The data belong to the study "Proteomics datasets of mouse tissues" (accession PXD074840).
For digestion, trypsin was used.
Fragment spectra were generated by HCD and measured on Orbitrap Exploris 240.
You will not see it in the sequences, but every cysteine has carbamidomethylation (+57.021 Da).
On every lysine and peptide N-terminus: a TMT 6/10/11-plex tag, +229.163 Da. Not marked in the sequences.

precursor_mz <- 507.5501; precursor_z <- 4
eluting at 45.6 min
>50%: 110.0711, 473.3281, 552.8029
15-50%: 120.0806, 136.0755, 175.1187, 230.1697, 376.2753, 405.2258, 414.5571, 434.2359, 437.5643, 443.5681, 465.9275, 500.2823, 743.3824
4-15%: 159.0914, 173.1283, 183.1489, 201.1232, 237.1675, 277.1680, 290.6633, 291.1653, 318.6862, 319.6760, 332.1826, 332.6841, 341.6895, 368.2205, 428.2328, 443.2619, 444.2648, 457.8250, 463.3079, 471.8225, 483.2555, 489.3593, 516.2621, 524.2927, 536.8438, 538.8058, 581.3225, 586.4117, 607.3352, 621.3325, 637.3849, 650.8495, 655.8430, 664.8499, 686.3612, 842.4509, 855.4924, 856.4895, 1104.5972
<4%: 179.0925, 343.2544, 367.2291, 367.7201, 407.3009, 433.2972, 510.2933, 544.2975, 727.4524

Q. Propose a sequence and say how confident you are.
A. RFELQGSGHSLLPK
Estimated confidence: high

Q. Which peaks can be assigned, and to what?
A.
mz,ion
110.0711,imm H
120.0806,imm F
173.1283,internal SL-CO
201.1232,internal SL
230.1697,whole tag
237.1675,y2^2
376.2753,y1
414.5571,b9^3
443.2619,b5-H2O^2
443.5681,b10^3
473.3281,y2
524.2927,b7^2
552.8029,b8^2
586.4117,y3
621.3325,b9^2
655.8430,b10-H2O^2
664.8499,b10^2
1104.5972,b8

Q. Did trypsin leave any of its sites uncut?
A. The missed-cleavage count is 1, with no cut after R1.

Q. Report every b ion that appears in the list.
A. b7, b8, b9 and b10.